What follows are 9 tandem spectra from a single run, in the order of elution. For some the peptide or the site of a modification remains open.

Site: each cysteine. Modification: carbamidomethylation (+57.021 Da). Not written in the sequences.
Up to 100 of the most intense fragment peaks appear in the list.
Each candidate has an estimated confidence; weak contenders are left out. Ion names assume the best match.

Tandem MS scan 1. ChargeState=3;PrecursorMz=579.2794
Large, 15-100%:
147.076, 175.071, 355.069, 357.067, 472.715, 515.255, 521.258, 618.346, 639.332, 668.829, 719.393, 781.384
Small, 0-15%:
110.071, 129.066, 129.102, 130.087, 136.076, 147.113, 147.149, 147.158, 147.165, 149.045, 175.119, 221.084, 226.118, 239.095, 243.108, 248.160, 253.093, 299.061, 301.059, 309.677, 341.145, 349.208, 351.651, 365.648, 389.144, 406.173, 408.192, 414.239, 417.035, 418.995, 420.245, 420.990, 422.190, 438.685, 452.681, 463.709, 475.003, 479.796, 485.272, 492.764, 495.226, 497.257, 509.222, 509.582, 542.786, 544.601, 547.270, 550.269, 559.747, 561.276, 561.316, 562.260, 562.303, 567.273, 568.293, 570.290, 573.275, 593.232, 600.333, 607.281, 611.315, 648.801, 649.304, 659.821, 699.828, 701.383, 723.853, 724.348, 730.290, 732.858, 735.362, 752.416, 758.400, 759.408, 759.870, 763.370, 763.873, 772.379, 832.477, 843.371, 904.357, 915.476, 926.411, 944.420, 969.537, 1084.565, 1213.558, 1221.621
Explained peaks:
* 110.071 = immonium H
* 129.102 = y1-H2O
* 130.087 = y1-NH3
* 147.076 = a2
* 147.113 = y1
* 175.071 = b2
* 226.118 = int. PQ
* 248.160 = y2
* 253.093 = int. DH
* 309.677 = y6²⁺
* 341.145 = int. PQD
* 349.208 = y3
* 420.245 = y4
* 452.681 = b8²⁺
* 485.272 = y9²⁺
* 509.222 = b9²⁺
* 521.258 = y14³⁺
* 542.786 = y10²⁺
* 550.269 = y15³⁺
* 559.747 = b10²⁺
* 573.275 = p-H2O³⁺
* 593.232 = int. PQDHD
* 600.333 = y6-H2O
* 611.315 = y11²⁺
* 618.346 = y6
* 659.821 = y12-H2O²⁺
* 668.829 = y12²⁺
* 701.383 = y7-H2O
* 719.393 = y7
* 723.853 = y13-H2O²⁺
* 724.348 = y13-NH3²⁺
* 730.290 = int. PQDHDH
* 732.858 = y13²⁺
* 772.379 = y14-H2O²⁺
* 781.384 = y14²⁺
* 832.477 = y8
* 904.357 = b8
* 969.537 = y9
* 1084.565 = y10
* 1221.621 = y11
Ranked matches:
1. SSPQDHDHLTPTATTK, almost certain, 99%
Precursor mass error: -0.5 ppm; Share of listed intensity explained: 60%; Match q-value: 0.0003

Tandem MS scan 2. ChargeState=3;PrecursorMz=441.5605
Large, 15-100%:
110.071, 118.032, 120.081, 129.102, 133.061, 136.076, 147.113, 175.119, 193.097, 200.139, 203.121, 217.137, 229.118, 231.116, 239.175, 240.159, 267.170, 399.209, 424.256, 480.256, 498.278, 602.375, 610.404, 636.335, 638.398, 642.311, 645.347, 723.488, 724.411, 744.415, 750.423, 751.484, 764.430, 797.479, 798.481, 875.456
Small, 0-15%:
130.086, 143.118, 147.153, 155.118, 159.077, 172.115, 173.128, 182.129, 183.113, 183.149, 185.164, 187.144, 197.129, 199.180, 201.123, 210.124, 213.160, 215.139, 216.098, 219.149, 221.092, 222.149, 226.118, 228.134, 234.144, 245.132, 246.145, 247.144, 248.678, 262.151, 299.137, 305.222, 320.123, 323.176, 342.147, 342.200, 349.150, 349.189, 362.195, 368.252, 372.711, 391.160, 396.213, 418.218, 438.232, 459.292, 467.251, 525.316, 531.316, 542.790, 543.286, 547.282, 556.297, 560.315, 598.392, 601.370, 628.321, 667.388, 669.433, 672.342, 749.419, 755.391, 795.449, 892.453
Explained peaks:
* 110.071 = immonium H
* 120.081 = immonium F
* 136.076 = immonium Y
* 175.119 = y1
* 193.097 = a2
* 221.092 = b2
* 262.151 = y2
* 323.176 = y5²⁺
* 349.150 = b3
* 372.711 = y6²⁺
* 399.209 = y3
* 438.232 = y7²⁺
* 498.278 = y4
* 542.790 = y9-H2O²⁺
* 543.286 = y9-NH3²⁺
* 628.321 = y5-NH3
* 645.347 = y5
* 744.415 = y6
* 875.456 = y7
Ranked matches:
1. GYQVMVFVHSR, almost certain, 99%
Precursor mass error: -0.3 ppm; Share of listed intensity explained: 33%; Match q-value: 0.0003

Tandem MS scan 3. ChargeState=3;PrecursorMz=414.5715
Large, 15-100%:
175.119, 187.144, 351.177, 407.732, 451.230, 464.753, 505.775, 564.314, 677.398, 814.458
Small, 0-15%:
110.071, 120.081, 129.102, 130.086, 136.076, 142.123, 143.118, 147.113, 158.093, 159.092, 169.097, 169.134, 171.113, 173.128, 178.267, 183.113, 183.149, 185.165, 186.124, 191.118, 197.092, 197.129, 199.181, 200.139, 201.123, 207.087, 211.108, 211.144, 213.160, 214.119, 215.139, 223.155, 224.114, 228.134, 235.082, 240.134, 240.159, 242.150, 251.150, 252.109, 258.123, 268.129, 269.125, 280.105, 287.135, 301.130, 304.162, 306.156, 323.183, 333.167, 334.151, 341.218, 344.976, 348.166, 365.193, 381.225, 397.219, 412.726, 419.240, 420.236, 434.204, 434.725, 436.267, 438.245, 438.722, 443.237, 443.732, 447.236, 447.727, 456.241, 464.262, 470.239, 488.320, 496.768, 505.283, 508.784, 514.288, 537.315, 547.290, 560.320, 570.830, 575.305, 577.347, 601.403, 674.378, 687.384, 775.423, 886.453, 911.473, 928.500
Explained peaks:
* 110.071 = immonium H
* 120.081 = immonium F
* 158.093 = y1-NH3
* 175.119 = y1
* 185.165 = int. LV-CO
* 186.124 = int. VN-CO
* 187.144 = a2
* 197.129 = b2-H2O
* 213.160 = int. LV
* 214.119 = int. VN
* 215.139 = b2
* 223.155 = int. HI-CO
* 224.114 = int. NH-CO
* 251.150 = int. HI
* 252.109 = int. NH
* 287.135 = y2-NH3
* 304.162 = y2
* 351.177 = int. VNH
* 365.193 = int. NHI
* 407.732 = y6²⁺
* 434.204 = y3-NH3
* 451.230 = y3
* 456.241 = y7-NH3²⁺
* 464.262 = int. LVNH
* 464.753 = y7²⁺
* 505.283 = y8-H2O²⁺
* 505.775 = y8-NH3²⁺
* 514.288 = y8²⁺
* 564.314 = y4
* 570.830 = y9²⁺
* 677.398 = y5
* 814.458 = y6
* 911.473 = y7-NH3
* 928.500 = y7
Ranked matches:
1. TLVNHILFER, almost certain, 99%
Precursor mass error: -0.1 ppm; Share of listed intensity explained: 72%; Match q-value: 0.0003

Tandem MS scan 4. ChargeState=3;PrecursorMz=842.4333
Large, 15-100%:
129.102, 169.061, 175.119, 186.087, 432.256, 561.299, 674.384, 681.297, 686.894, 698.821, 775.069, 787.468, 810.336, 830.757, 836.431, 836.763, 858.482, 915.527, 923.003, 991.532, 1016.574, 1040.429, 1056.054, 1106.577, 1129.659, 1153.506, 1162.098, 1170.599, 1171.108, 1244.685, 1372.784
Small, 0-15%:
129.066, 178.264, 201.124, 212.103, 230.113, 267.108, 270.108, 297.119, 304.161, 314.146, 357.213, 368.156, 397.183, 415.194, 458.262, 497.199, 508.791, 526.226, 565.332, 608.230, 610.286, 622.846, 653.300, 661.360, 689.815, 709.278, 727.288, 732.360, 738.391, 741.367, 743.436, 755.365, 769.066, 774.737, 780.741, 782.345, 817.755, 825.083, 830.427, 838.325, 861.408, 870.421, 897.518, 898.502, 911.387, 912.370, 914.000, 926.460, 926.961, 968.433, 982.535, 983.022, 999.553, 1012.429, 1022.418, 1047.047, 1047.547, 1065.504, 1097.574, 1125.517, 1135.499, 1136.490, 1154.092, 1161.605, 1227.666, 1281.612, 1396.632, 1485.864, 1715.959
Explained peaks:
* 169.061 = b2-NH3
* 175.119 = y1
* 186.087 = b2
* 212.103 = int. QT-H2O
* 230.113 = int. QT
* 267.108 = int. EH
* 297.119 = b3-NH3
* 304.161 = y2
* 314.146 = b3
* 357.213 = int. IKD
* 368.156 = int. TEH
* 397.183 = b4-H2O
* 415.194 = b4
* 432.256 = y3
* 458.262 = y7²⁺
* 497.199 = int. TEHE
* 508.791 = y8²⁺
* 526.226 = b5-H2O
* 561.299 = y4
* 565.332 = y9²⁺
* 622.846 = y10²⁺
* 653.300 = a6
* 674.384 = y5
* 681.297 = b6
* 686.894 = y11²⁺
* 689.815 = b12-H2O²⁺
* 698.821 = b12²⁺
* 743.436 = y12²⁺
* 755.365 = b13²⁺
* 780.741 = y19³⁺
* 782.345 = a7
* 787.468 = y6
* 810.336 = b7
* 836.431 = p-H2O³⁺
* 836.763 = p-NH3³⁺
* 858.482 = y14²⁺
* 861.408 = b15-NH3²⁺
* 897.518 = y7-H2O
* 898.502 = y7-NH3
* 911.387 = b8
* 914.000 = y15-H2O²⁺
* 915.527 = y7
* 923.003 = y15²⁺
* 926.460 = b16²⁺
* 926.961 = b16²⁺ M+1
* 982.535 = y16-H2O²⁺
* 983.022 = y16-NH3²⁺
* 991.532 = y16²⁺
* 999.553 = y8-NH3
* 1012.429 = a9
* 1016.574 = y8
* 1022.418 = b9-H2O
* 1040.429 = b9
* 1047.047 = y17-H2O²⁺
* 1047.547 = y17-NH3²⁺
* 1056.054 = y17²⁺
* 1097.574 = y18-H2O²⁺
* 1106.577 = y18²⁺
* 1125.517 = a10
* 1129.659 = y9
* 1135.499 = b10-H2O
* 1136.490 = b10-NH3
* 1153.506 = b10
* 1161.605 = y19-H2O²⁺
* 1162.098 = y19-NH3²⁺
* 1170.599 = y19²⁺
* 1171.108 = y19²⁺ M+1
* 1227.666 = y10-NH3
* 1244.685 = y10
* 1281.612 = b11
* 1372.784 = y11
* 1396.632 = b12
* 1485.864 = y12
* 1715.959 = y14
Ranked matches:
1. GQQTEHETEIKDLTQLLEKER, almost certain, 99%
Precursor mass error: +0.5 ppm; Share of listed intensity explained: 87%; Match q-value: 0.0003

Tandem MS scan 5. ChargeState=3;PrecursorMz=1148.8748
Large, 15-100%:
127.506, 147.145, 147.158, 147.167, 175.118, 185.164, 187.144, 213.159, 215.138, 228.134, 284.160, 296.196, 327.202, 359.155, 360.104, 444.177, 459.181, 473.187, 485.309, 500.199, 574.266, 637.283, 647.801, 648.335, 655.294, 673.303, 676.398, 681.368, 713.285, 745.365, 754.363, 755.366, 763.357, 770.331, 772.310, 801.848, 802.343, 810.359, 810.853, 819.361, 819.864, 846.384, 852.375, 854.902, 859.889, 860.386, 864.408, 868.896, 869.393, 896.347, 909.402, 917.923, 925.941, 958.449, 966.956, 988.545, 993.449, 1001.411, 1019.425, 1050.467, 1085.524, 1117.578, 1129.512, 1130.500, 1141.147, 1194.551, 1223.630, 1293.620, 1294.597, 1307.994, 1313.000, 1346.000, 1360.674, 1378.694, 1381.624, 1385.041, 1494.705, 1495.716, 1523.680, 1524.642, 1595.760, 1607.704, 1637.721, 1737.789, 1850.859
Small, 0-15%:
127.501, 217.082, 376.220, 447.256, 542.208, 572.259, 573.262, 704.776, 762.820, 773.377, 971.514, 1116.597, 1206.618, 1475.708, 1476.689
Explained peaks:
* 185.164 = a2
* 187.144 = int. LT-CO
* 213.159 = b2
* 215.138 = int. LT
* 217.082 = int. TD
* 228.134 = int. LN
* 327.202 = b3
* 359.155 = int. TEQ
* 376.220 = y3
* 447.256 = y4
* 500.199 = int. PGETD
* 574.266 = y11²⁺
* 647.801 = y12²⁺
* 648.335 = y6
* 763.357 = y7
* 810.359 = b15-H2O²⁺
* 810.853 = b15-NH3²⁺
* 819.361 = b15²⁺
* 819.864 = b15²⁺ M+1
* 859.889 = b16-H2O²⁺
* 860.386 = b16-NH3²⁺
* 864.408 = y8
* 868.896 = b16²⁺
* 869.393 = b16²⁺ M+1
* 966.956 = b18-H2O²⁺
* 993.449 = y9
* 1050.467 = y10
* 1129.512 = y11-H2O
* 1130.500 = y11-NH3
* 1194.551 = b11
* 1293.620 = b12
* 1294.597 = y12
* 1381.624 = y13
* 1476.689 = y14-H2O
* 1494.705 = y14
* 1495.716 = y14 M+1
* 1595.760 = y15
* 1637.721 = b15
Ranked matches:
1. VLNGTEQNNSHVNDDVLTLSFPGETDSNATQK, almost certain, 99%
Precursor mass error: -1.5 ppm; Share of listed intensity explained: 50%; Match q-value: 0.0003

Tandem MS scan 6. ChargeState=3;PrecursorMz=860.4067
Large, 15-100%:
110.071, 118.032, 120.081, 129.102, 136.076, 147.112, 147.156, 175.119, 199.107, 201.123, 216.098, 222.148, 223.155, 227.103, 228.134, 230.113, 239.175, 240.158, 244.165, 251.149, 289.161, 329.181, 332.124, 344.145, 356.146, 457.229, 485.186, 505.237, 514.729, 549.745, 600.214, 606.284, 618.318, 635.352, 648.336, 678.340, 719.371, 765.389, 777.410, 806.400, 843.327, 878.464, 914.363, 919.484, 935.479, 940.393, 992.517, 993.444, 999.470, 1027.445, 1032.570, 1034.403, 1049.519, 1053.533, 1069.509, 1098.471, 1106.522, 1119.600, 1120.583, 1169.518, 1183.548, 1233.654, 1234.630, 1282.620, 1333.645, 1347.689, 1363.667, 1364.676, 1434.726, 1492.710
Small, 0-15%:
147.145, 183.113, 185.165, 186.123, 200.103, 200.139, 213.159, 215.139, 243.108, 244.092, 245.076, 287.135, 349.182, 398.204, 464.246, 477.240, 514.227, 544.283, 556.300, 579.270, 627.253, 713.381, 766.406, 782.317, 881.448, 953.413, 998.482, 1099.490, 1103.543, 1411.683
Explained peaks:
* 110.071 = immonium H
* 120.081 = immonium F
* 129.102 = y1-H2O
* 136.076 = immonium Y
* 147.112 = y1
* 186.123 = a2
* 244.165 = y2
* 514.227 = b9²⁺
* 544.283 = y4
* 549.745 = b10²⁺
* 627.253 = int. YYHY
* 843.327 = b7
* 914.363 = b8
* 1027.445 = b9
* 1069.509 = y8
* 1169.518 = b11
* 1183.548 = y9
* 1282.620 = y10
Ranked matches:
1. NVHDDFDALAAQVNAQYYHYPK, almost certain, 99%
Precursor mass error: +4.1 ppm; Share of listed intensity explained: 21%; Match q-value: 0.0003

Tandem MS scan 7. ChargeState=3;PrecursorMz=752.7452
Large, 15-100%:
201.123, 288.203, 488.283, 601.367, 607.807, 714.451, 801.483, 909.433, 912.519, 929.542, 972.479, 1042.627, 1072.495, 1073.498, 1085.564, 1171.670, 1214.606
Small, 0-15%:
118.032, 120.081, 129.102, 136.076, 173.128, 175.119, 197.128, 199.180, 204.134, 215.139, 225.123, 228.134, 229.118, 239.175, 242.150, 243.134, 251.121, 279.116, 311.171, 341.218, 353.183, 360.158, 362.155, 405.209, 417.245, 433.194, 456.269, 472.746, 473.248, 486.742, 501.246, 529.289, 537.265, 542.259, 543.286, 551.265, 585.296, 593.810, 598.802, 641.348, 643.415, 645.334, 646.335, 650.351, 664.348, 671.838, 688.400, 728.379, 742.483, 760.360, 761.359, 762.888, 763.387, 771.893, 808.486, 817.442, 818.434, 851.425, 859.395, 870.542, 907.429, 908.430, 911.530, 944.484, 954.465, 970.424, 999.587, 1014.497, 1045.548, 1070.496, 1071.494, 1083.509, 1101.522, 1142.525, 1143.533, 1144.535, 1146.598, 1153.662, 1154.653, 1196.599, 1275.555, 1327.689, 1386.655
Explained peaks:
* 136.076 = immonium Y
* 173.128 = a2
* 175.119 = y1
* 201.123 = b2
* 215.139 = int. IE-CO
* 225.123 = int. IE-H2O
* 229.118 = int. DL
* 242.150 = int. IQ
* 243.134 = int. IE
* 288.203 = y2
* 417.245 = y3
* 456.269 = y8-H2O²⁺
* 473.248 = a4
* 486.742 = b8²⁺
* 488.283 = y4
* 501.246 = b4
* 543.286 = b9²⁺
* 598.802 = b10-H2O²⁺
* 601.367 = y5
* 607.807 = b10²⁺
* 664.348 = b11²⁺
* 714.451 = y6
* 728.379 = b12²⁺
* 762.888 = b13-H2O²⁺
* 763.387 = b13-NH3²⁺
* 771.893 = b13²⁺
* 801.483 = y7
* 859.395 = b7
* 911.530 = y8-H2O
* 912.519 = y8-NH3
* 929.542 = y8
* 944.484 = a8
* 954.465 = b8-H2O
* 972.479 = b8
* 1042.627 = y9
* 1085.564 = b9
* 1153.662 = y10-H2O
* 1171.670 = y10
* 1196.599 = b10-H2O
* 1214.606 = b10
* 1327.689 = b11
Ranked matches:
1. LSYHKDDLIEIQSILAELR, almost certain, 99%
Precursor mass error: -1.1 ppm; Share of listed intensity explained: 64%; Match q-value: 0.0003

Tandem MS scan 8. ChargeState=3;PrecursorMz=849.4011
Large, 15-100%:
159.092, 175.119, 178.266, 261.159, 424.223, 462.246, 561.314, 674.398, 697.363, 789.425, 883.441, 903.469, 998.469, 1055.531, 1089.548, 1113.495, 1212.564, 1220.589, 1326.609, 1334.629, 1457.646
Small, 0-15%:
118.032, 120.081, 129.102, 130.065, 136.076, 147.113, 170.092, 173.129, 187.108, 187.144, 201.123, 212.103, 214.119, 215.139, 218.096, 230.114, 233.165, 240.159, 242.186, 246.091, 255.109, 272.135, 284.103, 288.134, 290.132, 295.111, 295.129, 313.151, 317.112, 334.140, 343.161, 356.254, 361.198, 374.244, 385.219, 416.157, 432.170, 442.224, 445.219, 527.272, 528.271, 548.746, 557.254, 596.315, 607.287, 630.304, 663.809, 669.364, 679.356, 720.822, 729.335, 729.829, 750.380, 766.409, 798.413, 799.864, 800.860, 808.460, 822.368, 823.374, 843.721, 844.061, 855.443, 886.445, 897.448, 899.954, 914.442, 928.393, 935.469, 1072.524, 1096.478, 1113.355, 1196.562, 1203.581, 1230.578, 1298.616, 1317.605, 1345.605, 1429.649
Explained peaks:
* 159.092 = immonium W
* 173.129 = int. VT-CO
* 175.119 = y1
* 201.123 = int. VT
* 212.103 = int. PN
* 214.119 = int. VN
* 218.096 = int. NM-CO
* 246.091 = int. NM
* 255.109 = b2-NH3
* 272.135 = b2
* 288.134 = int. TW
* 313.151 = int. PNT
* 343.161 = int. NDL
* 361.198 = y2
* 385.219 = b3
* 416.157 = int. WND
* 432.170 = int. NMW
* 442.224 = b7²⁺
* 445.219 = y3-NH3
* 462.246 = y3
* 557.254 = b9²⁺
* 561.314 = y4
* 596.315 = b5
* 663.809 = b11²⁺
* 669.364 = a6
* 674.398 = y5
* 679.356 = b6-H2O
* 697.363 = b6
* 789.425 = y6
* 822.368 = b13²⁺
* 823.374 = y13-H2O²⁺
* 843.721 = p-NH3³⁺
* 844.061 = p-NH3³⁺ M+1
* 855.443 = a7
* 883.441 = b7
* 886.445 = y7-NH3
* 903.469 = y7
* 928.393 = b15-NH3²⁺
* 998.469 = b8
* 1072.524 = y8-NH3
* 1089.548 = y8
* 1096.478 = b9-NH3
* 1113.495 = b9
* 1212.564 = b10
* 1220.589 = y9
* 1298.616 = a11
* 1317.605 = y10-NH3
* 1326.609 = b11
* 1334.629 = y10
* 1429.649 = a12
* 1457.646 = b12
Ranked matches:
1. DRLPNTWDDVNMWNDLVTWR, almost certain, 99%
Precursor mass error: +0.2 ppm; Share of listed intensity explained: 72%; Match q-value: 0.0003

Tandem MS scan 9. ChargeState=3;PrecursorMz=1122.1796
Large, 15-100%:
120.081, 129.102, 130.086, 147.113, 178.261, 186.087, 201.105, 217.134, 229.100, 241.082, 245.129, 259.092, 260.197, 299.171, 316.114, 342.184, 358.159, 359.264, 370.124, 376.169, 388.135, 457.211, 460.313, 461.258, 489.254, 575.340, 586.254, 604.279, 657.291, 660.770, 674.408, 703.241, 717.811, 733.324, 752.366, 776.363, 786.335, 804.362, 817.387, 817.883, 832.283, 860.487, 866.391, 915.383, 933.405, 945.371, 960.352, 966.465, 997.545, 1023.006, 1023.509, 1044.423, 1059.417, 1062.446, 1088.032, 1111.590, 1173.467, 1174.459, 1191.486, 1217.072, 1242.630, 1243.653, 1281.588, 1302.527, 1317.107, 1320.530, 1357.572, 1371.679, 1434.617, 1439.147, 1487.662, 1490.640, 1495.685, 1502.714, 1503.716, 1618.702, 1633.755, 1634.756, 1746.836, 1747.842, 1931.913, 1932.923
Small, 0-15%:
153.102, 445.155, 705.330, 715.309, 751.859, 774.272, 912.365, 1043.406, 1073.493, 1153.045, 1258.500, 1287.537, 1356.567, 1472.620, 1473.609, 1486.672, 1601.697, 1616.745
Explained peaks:
* 120.081 = immonium F
* 129.102 = y1-H2O
* 130.086 = y1-NH3
* 147.113 = y1
* 186.087 = int. GQ
* 217.134 = a2
* 241.082 = int. EE-H2O
* 245.129 = b2
* 259.092 = int. EE
* 260.197 = y2
* 299.171 = int. LGQ
* 316.114 = int. DEA
* 358.159 = b3-H2O
* 359.264 = y3
* 370.124 = int. EEE-H2O
* 376.169 = b3
* 388.135 = int. EEE
* 445.155 = int. DEAE
* 460.313 = y4
* 461.258 = a4
* 489.254 = b4
* 575.340 = y5
* 604.279 = b5
* 674.408 = y6
* 705.330 = a6
* 715.309 = b6-H2O
* 733.324 = b6
* 751.859 = y12²⁺
* 752.366 = y12²⁺ M+1
* 776.363 = a7
* 804.362 = b7
* 817.387 = y13²⁺
* 817.883 = y13²⁺ M+1
* 860.487 = y7
* 933.405 = b8
* 966.465 = y16²⁺
* 997.545 = y8
* 1023.006 = y17²⁺
* 1023.509 = y17²⁺ M+1
* 1062.446 = b9
* 1111.590 = y9
* 1173.467 = b10-H2O
* 1191.486 = b10
* 1242.630 = y10
* 1302.527 = b11-H2O
* 1320.530 = b11
* 1371.679 = y11
* 1472.620 = b13-H2O
* 1486.672 = y25-NH3²⁺
* 1490.640 = b13
* 1502.714 = y12
* 1503.716 = y12 M+1
* 1618.702 = b14
* 1633.755 = y13
* 1634.756 = y13 M+1
* 1746.836 = y14
* 1747.842 = y14 M+1
* 1931.913 = y16
* 1932.923 = y16 M+1
Ranked matches:
1. PFMLDEAEEEELGQIMMEMNHWVDTVLK, more likely than not, 75%

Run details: The biological material was derived from Saccharomyces cerevisiae. Experimental condition: material: recombinant full-length Sgo1 with condensin holo-complex; treatment: BS3 crosslinking; extract: gel band, GluC then trypsin digest. Proteins were proteolysed with trypsin. Acquisition was done on Orbitrap Fusion Lumos.